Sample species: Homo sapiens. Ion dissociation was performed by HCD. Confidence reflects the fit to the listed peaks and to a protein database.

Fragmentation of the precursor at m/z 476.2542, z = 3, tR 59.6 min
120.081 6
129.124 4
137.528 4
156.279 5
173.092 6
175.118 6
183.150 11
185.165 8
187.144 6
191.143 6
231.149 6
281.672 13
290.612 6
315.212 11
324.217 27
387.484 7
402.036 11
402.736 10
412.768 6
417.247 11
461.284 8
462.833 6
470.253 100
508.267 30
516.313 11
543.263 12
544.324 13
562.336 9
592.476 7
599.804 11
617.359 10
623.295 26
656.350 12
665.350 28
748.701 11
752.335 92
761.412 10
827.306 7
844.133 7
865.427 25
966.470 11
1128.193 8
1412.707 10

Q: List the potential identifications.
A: PLLHTIEDFWR 99%

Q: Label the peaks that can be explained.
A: 120.081 imm. F, 175.118 y1, 183.150 a2, 231.149 b4 2+, 281.672 b5 2+, 402.736 b7 2+, 461.284 b4, 470.253 prec-H2O 3+, 508.267 y3, 543.263 y8-H2O 2+, 544.324 b5-H2O, 562.336 b5, 599.804 y9-H2O 2+, 623.295 y4, 656.350 y10-H2O 2+, 665.350 y10 2+, 752.335 y5, 865.427 y6, 966.470 y7